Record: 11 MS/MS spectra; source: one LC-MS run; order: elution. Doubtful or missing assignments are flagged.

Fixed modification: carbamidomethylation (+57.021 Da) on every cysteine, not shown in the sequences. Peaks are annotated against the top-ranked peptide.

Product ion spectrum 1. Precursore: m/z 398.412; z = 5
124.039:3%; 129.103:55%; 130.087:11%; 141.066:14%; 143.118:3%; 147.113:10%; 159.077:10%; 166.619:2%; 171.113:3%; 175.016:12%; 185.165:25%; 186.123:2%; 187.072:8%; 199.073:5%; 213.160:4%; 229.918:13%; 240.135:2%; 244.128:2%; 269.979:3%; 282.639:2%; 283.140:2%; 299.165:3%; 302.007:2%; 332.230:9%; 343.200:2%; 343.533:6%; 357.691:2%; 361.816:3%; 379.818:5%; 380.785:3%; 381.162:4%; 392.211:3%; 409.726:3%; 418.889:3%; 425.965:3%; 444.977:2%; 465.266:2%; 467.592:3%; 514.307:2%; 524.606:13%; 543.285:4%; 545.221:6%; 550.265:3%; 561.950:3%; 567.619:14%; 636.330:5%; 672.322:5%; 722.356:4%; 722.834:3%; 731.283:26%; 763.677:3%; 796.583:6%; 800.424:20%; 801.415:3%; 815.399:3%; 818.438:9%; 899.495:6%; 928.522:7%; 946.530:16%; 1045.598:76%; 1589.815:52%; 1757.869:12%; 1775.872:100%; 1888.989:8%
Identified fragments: -
Rank 1: unknown

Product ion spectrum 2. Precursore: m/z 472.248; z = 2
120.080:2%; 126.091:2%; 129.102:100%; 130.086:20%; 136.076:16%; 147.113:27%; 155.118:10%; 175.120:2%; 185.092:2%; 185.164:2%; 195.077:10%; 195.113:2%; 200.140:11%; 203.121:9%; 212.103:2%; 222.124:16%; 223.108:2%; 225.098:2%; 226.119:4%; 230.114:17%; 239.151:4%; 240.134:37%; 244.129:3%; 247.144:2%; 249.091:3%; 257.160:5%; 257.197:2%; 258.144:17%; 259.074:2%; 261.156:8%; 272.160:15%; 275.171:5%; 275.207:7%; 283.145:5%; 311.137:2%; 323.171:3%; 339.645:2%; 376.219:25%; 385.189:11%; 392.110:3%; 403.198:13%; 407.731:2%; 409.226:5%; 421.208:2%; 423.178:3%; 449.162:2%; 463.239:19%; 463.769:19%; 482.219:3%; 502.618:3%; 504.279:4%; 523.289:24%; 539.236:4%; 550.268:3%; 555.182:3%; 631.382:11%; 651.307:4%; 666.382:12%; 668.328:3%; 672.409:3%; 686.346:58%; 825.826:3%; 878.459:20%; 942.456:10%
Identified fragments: 147.11 is y1 +K | 275.17 is y2 +Q | 376.22 is y3 +T | 523.29 is y4 +F | 686.35 is y5 +Y | 258.14 is b2 +EK | 421.21 is b3 +Y | 129.10 is y1-H2O | 130.09 is y1-NH3 | 257.16 is y2-H2O | 240.13 is b2-H2O | 403.20 is b3-H2O | 550.27 is b4-H2O | 651.31 is b5-H2O | 463.24 is p-H2O^2+ | 212.10 is int TQ-H2O | 230.11 is int TQ | 283.15 is int YF-CO | 311.14 is int YF | 120.08 is immonium F | 136.08 is immonium Y
Rank 1: EKYFTQK
Confidence: very strong, 98%
Lower-ranked matches: nothing close

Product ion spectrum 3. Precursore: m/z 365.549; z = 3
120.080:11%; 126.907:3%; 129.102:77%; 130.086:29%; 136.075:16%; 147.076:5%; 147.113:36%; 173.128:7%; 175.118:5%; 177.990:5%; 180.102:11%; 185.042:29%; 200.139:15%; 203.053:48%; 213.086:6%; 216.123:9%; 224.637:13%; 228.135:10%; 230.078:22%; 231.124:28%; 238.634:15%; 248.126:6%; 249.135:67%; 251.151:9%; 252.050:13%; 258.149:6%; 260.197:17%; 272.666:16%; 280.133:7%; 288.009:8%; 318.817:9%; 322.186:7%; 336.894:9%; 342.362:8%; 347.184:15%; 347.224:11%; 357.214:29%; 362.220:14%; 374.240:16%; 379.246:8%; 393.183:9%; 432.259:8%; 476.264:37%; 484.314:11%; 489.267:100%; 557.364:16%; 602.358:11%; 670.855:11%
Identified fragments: 147.11 is y1 +K | 260.20 is y2 +I | 374.24 is y3 +N | 489.27 is y4 +D | 379.25 is b3 +KHI | 129.10 is y1-H2O | 130.09 is y1-NH3 | 357.21 is y3-NH3 | 249.14 is b2-NH3 | 362.22 is b3-NH3 | 476.26 is b4-NH3 | 238.63 is b4-NH3^2+ | 200.14 is int IN-CO | 228.14 is int IN | 230.08 is int DN | 251.15 is int HI
Rank 1: KHINIDNIK
Confidence: very strong, 98%
Lower-ranked matches: nothing close

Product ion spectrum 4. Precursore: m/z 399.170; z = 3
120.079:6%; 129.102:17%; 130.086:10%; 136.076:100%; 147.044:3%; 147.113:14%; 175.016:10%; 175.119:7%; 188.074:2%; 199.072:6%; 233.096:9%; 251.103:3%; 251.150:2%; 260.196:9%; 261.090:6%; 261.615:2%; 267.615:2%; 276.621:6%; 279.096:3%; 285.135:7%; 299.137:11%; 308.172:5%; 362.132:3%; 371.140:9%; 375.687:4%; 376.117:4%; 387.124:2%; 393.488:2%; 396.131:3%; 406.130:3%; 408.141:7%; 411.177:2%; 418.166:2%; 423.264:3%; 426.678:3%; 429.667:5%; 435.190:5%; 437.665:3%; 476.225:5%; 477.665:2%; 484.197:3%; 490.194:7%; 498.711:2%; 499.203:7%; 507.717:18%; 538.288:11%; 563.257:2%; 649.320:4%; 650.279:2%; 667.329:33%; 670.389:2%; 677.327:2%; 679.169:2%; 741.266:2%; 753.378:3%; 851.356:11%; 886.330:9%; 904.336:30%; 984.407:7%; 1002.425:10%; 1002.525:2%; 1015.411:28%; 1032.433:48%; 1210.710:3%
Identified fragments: -
Rank 1: unassigned

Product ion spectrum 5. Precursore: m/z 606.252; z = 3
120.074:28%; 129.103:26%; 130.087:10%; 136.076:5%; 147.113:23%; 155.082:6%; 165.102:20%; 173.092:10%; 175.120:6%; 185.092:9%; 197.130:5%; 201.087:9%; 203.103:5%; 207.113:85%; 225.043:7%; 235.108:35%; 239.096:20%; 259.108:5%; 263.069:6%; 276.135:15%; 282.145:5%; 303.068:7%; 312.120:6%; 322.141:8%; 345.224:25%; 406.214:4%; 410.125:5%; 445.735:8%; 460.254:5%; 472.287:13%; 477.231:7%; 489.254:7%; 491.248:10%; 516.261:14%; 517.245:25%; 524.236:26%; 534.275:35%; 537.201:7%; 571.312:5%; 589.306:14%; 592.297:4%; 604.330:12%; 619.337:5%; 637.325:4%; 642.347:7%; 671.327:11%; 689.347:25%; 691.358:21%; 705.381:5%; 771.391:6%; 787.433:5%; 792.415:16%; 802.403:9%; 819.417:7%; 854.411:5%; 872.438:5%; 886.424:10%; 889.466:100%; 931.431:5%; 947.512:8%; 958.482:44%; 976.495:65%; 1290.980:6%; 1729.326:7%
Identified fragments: -
Rank 1: unknown

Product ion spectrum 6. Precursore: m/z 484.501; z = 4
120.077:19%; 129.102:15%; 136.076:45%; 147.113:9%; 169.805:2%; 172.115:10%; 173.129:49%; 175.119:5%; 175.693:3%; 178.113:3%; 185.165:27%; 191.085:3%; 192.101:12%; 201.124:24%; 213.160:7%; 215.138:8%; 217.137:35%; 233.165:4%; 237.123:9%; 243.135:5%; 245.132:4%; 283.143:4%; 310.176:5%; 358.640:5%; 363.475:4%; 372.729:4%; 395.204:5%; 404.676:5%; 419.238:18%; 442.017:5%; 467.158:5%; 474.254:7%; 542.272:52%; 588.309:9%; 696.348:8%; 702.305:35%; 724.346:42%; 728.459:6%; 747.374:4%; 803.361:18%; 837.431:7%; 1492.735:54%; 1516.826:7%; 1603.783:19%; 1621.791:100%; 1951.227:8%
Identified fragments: 175.12 is y1 +R | 419.24 is y3 +PF | 474.25 is y7^2+ | 588.31 is y9^2+ +ID | 696.35 is y11^2+ +SE | 1492.74 is y12 +T | 1621.79 is y13 +E | 201.12 is b2 +IS | 1603.78 is y13-H2O | 173.13 is a2 | 215.14 is int IE-CO | 243.14 is int IE
Rank 1: ISIETSEIDRDKEPFR
Confidence: very strong, 99%
Lower-ranked matches: nothing close

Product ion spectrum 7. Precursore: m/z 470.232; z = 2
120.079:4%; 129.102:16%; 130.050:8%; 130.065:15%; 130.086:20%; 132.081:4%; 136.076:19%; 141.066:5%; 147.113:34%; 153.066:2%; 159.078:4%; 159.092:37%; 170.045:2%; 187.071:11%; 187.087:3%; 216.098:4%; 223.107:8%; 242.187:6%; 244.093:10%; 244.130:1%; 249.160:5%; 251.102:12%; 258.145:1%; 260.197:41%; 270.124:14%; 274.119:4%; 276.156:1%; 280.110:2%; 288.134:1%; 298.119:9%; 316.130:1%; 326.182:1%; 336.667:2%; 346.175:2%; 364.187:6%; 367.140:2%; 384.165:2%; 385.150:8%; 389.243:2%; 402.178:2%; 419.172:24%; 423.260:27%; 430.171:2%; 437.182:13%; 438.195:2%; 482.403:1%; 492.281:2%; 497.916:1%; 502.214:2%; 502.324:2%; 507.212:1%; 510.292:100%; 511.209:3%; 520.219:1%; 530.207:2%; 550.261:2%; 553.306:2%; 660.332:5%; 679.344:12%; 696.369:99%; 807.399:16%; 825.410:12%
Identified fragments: 147.11 is y1 +K | 260.20 is y2 +L | 423.26 is y3 +Y | 510.29 is y4 +S | 696.37 is y5 +W | 825.41 is y6 +E | 244.09 is b3 +GGE | 430.17 is b4 +W | 129.10 is y1-H2O | 130.09 is y1-NH3 | 242.19 is y2-H2O | 492.28 is y4-H2O | 679.34 is y5-NH3 | 807.40 is y6-H2O | 216.10 is a3 | 402.18 is a4 | 159.08 is int GE-CO | 187.07 is int GE | 223.11 is int SY-CO | 251.10 is int SY | 274.12 is int WS | 288.13 is int EW-CO | 298.12 is int EW-H2O | 316.13 is int EW | 346.18 is int SYL-H2O | 364.19 is int SYL | 419.17 is int WSY-H2O | 437.18 is int WSY | 136.08 is immonium Y | 159.09 is immonium W
Rank 1: GGEWSYLK
Confidence: very strong, 98%
Lower-ranked matches: nothing close

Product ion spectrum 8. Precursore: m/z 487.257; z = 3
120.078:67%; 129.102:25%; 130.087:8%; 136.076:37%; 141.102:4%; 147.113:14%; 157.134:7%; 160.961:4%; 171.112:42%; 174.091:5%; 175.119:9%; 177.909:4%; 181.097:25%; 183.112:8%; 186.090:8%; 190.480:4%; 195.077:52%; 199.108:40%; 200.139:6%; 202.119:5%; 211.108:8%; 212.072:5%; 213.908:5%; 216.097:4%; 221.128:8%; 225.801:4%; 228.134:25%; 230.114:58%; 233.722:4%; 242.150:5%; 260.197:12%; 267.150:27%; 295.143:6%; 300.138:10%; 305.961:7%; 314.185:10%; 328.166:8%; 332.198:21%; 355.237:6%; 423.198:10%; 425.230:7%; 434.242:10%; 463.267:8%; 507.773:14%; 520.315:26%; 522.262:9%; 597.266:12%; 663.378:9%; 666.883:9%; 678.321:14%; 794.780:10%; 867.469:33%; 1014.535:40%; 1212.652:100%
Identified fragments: -
Rank 1: unassigned

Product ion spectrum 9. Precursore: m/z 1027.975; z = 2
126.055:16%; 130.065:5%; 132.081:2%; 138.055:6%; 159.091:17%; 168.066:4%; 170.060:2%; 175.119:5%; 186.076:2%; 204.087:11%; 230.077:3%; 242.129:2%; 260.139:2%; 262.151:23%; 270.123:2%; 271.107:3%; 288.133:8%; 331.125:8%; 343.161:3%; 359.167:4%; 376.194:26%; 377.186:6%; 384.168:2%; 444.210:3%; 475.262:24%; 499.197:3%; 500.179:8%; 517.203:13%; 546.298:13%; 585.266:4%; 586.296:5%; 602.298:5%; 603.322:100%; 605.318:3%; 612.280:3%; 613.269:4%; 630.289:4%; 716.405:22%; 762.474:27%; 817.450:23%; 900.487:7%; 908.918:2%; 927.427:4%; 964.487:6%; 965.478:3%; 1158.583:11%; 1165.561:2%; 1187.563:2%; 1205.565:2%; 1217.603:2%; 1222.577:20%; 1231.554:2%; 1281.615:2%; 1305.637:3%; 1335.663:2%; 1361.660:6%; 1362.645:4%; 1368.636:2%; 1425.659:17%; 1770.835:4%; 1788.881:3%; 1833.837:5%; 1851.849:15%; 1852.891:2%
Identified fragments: -
Rank 1: unassigned

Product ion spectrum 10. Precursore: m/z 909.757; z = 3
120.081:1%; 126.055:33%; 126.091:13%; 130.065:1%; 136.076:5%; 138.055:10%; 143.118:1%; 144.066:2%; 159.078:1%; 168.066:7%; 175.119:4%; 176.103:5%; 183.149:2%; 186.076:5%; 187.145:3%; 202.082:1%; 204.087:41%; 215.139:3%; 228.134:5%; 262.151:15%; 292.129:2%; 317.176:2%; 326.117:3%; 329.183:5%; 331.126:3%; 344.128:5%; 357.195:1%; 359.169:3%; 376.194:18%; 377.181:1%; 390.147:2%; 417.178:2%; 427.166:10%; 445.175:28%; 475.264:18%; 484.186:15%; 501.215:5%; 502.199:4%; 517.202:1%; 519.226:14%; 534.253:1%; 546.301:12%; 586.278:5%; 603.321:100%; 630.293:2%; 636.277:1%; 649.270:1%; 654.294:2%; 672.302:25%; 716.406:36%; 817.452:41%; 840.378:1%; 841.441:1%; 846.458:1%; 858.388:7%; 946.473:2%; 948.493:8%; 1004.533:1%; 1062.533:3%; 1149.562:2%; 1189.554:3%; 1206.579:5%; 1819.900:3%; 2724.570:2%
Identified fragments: -
Rank 1: no reliable match

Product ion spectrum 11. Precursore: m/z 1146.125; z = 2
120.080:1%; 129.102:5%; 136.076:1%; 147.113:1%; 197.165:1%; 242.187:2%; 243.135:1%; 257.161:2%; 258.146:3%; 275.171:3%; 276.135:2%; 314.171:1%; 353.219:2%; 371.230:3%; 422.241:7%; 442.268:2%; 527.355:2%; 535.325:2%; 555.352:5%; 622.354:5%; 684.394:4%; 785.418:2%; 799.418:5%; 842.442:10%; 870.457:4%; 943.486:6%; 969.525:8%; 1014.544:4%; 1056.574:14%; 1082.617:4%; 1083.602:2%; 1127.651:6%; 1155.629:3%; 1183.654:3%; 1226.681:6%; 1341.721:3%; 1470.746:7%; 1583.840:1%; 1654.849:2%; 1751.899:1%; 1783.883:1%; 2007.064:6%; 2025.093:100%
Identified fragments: 147.11 is y1 +K | 242.19 is b2 +KL | 371.23 is b3 +E | 442.27 is b4 +A | 555.35 is b5 +L | 684.39 is b6 +E | 799.42 is b7 +D | 870.46 is b8 +A | 969.53 is b9 +V | 1082.62 is b10 +L | 1183.65 is b11 +T | 129.10 is y1-H2O | 258.15 is y2-H2O | 353.22 is b3-H2O | 527.36 is a5 | 120.08 is immonium F | 136.08 is immonium Y
Rank 1: KLEALEDAVLTGYSLFHKEK
Confidence: strong, 90%
Lower-ranked matches: nothing close

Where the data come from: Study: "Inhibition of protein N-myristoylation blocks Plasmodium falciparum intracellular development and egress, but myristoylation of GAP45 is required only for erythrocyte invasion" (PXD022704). Organism of origin: Plasmodium falciparum 3D7. The study tests how inhibiting N-myristoyltransferase with IMP-1002 during schizogony affects protein myristoylation in synchronized blood-stage Plasmodium falciparum. Parasites were metabolically labelled with the myristic acid analogue YnMyr for 11 hours (34 to 45 hours post-invasion) in the presence of IMP-1002 or DMSO. Labelled proteins were click-tagged, enriched on neutravidin and quantified label-free, with 3 biological replicates each injected 3 times. Recorded for this sample: strain: 3D7; material: schizont-stage parasites (saponin-lysed infected erythrocytes); treatment: vehicle (DMSO); time: 11 hours labelling, 34 to 45 hours post-invasion; medium: RPMI 1640 with Albumax II; extract: YnMyr-labelled proteins, neutravidin enriched. Cleavage enzyme: trypsin. Instrument = Q Exactive.